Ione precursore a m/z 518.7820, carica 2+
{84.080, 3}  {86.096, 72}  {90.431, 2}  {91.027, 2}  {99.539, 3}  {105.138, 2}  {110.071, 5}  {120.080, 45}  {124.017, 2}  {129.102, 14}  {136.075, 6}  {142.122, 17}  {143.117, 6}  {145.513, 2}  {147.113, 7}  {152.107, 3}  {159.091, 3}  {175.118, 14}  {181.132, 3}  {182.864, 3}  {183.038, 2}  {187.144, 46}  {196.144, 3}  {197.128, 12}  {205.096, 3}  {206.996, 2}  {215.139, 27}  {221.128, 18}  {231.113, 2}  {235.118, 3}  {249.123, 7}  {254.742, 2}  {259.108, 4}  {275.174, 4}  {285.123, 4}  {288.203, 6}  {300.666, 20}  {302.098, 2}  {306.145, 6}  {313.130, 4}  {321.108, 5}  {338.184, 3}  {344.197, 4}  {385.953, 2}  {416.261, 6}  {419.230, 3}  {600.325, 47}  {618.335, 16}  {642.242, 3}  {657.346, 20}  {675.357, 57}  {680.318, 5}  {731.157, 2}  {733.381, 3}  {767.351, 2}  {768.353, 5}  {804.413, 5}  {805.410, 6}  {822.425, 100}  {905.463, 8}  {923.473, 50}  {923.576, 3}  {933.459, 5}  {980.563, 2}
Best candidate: ITFGW[Oxidation]QLR - 90%
Modified residues: oxidation on W5 | Theoretical neutral mass: 1035.5502 Da | Precursor error: -0.7 ppm
Explained peaks:
- 822.425: y6
- 86.096: imm(L/I)
- 675.357: y5
- 923.473: y7
- 600.325: y4-H2O
- 187.144: a2
- 120.080: imm(F)
- 215.139: b2
- 221.128: internal TF-CO
- 618.335: y4
- 175.118: y1
- 197.128: b2-H2O
- 905.463: y7-H2O
- 249.123: internal TF
- 416.261: y3
- 306.145: internal TFG
- 288.203: y2
- 344.197: b3-H2O
- 159.091: imm(W)
- 338.184: y5++
- 205.096: internal FG
- 419.230: b4
- 231.113: internal TF-H2O

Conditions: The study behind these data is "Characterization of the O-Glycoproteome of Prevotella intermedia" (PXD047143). Taxon: Prevotella intermedia ATCC 25611 = DSM 20706. Experimental condition: strain: ATCC 25611. Protein cleavage by trypsin. The mass spectrometer used for acquisition was Orbitrap Fusion Lumos.